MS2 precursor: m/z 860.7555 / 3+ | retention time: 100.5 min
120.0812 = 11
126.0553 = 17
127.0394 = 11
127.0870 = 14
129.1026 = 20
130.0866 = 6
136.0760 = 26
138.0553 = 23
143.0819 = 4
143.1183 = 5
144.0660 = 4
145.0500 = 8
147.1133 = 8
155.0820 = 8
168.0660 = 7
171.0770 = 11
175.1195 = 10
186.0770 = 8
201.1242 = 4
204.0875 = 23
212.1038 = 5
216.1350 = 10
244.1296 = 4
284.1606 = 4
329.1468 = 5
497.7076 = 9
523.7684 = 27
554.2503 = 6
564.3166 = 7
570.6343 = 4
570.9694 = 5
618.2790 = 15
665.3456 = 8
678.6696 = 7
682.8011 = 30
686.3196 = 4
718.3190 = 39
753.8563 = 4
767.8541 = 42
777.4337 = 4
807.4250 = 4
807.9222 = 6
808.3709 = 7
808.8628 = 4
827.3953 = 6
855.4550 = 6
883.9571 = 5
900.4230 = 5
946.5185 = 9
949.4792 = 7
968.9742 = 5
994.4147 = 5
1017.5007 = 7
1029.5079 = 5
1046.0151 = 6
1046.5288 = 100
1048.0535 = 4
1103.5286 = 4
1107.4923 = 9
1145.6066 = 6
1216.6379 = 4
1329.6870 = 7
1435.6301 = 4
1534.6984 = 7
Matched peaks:
- 147.11: y1
- 564.32: y5
- 777.43: y7
- 949.48: y9
- 1046.53: y10
- 523.77: y10++
- 1145.61: y11
- 1216.64: y12
- 244.13: b2
- 994.41: b8
- 497.71: b8++
- 1107.49: b9
- 554.25: b9++
- 618.28: b10++
- 682.80: b11++
- 1435.63: b12
- 718.32: b12++
- 1534.70: b13
- 767.85: b13++
- 129.10: y1-H2O
- 130.09: y1-NH3
- 1029.51: y10-NH3
- 216.14: a2
- 127.09: internal-PG-CO
- 155.08: internal-PG
- 329.15: internal-QEA
- 120.08: Imm-F
Leading candidate: [+57.0215]-SVEM[+15.9949]HHEALQEAVPGDNVGFNVK
Probability: 0.40
Next best: SVEM[+15.9949]H[+57.0215]HEALQEAVPGDNVGFNVK 0.05; SVEM[+15.9949]HH[+57.0215]EALQEAVPGDNVGFNVK 0.05; none of these 0.50
The peaks do not settle the modification site.
Neutral mass: 2579.245 Da

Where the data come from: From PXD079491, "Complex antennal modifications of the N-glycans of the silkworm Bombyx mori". Organism: Bombyx mori. The sample: extract: HILIC glycopeptide enrichment, trypsin in-solution digest. Proteolysis was carried out with trypsin. Setup: Q Exactive HF, HCD.